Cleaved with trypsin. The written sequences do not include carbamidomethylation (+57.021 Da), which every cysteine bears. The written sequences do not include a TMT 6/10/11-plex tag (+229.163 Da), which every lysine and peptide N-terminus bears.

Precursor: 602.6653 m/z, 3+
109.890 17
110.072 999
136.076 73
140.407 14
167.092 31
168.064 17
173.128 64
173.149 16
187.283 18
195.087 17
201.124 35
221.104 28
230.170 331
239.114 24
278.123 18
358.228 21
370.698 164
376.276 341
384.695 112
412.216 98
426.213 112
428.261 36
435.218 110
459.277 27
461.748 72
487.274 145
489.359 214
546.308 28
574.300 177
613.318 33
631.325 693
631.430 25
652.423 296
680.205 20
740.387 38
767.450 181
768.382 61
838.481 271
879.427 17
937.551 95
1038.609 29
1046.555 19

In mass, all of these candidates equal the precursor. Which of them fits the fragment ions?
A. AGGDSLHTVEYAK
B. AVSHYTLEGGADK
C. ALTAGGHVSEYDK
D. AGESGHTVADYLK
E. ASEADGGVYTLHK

AGESGHTVADYLK, choice D. The number of matched b and y ions is 3 for A, 1 for B, 1 for C, 14 for D and 1 for E.

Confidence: 0.99
Marked peaks:
ion	m/z
Imm-H	110.072
Imm-Y	136.076
int(GH-CO)	167.092
int(TV-CO)	173.128
int(GH)	195.087
int(TV)	201.124
int(HT-H2O)	221.104
tag ion	230.170
int(HT)	239.114
b2	358.228
y1	376.276
b6^2+	384.695
b7-H2O^2+	426.213
b7^2+	435.218
a3	459.277
b3	487.274
y2	489.359
a4	546.308
b4	574.300
b5-H2O	613.318
b5	631.325
y3	652.423
a6	740.387
y4	767.450
b6	768.382
y5	838.481
y6	937.551
y7	1038.609